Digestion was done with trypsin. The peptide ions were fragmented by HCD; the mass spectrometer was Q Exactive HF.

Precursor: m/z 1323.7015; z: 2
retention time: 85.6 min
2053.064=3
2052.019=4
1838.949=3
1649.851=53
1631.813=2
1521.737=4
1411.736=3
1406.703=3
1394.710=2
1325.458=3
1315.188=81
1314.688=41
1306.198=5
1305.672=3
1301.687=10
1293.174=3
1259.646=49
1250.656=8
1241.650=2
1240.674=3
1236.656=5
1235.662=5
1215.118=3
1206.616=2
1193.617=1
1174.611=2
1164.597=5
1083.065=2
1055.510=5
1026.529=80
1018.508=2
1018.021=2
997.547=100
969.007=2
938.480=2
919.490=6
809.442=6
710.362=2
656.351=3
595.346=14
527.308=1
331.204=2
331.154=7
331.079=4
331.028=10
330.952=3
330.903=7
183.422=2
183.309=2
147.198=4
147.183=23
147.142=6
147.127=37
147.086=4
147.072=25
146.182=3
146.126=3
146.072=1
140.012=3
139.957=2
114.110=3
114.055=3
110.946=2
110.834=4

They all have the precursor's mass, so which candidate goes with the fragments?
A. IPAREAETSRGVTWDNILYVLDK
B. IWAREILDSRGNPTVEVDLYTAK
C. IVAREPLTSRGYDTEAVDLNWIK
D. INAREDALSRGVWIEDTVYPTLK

Answer: B
Matched b and y fragment ions: 1 for A, 20 for B, 1 for C and 2 for D.

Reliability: 99%
Annotation: 997.55 b8 | 1315.19 p-NH3²⁺ | 1026.53 b18²⁺ | 1649.85 y15 | 1314.69 p-H2O²⁺ | 595.35 y5 | 1250.66 b22²⁺ | 809.44 y7 | 919.49 b16²⁺ | 1236.66 y11 M+1 | 1235.66 y11 | 1164.60 b20²⁺ | 2052.02 b18 | 1411.74 b12 | 1240.67 b10 | 656.35 b5 | 1215.12 b21²⁺ | 1406.70 y13 | 1394.71 b12-NH3 | 1631.81 y15-H2O | 1206.62 b21-NH3²⁺ | 1241.65 b22-H2O²⁺ | 1083.07 b19²⁺ | 710.36 y6 | 969.01 b17²⁺ | 938.48 y8 | 1018.02 b18-NH3²⁺ | 527.31 b4